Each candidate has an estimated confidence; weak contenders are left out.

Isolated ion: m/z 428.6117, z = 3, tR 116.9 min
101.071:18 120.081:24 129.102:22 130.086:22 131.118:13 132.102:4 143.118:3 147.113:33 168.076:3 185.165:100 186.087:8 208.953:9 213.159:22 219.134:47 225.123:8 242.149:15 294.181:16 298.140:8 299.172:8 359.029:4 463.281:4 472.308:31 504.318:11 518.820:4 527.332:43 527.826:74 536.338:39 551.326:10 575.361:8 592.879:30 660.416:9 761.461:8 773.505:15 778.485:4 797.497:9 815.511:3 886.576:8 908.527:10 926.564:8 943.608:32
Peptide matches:
1) VLQGLLRPLFK	very high, 99%
Elemental formula: C62H106N16O13
Calculated mass: 1282.8125 Da
Precursor error: +0.6 ppm
Bonds covered: 8 of 10
Measured neutral mass: 1282.813 Da
Marked peaks:
  147.113 y(1) +K
  294.181 y(2) +F
  504.318 y(4) +PL
  660.416 y(5) +R
  773.505 y(6) +L
  943.608 y(8) +GL
  472.308 y(8) 2+
  536.338 y(9) 2+ +Q
  592.879 y(10) 2+ +L
  213.159 b(2) +VL
  129.102 y(1)-H2O
  130.086 y(1)-NH3
  527.826 y(9)-NH3 2+
  185.165 a(2)
  186.087 QG internal
  242.149 LQ internal
  299.172 LQG internal
  101.071 imm Q
  120.081 imm F

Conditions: This one is from Homo sapiens. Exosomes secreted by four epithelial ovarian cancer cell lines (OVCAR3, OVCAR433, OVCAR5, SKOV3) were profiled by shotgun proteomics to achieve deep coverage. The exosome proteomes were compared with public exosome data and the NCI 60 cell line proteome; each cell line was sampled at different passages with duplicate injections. Experimental condition: strain: OVCAR3; material: exosomes from cell culture; health: epithelial ovarian cancer; method: Q Exactive LC-MS/MS. Proteolysis was carried out with trypsin. Peptide fragmentation: HCD.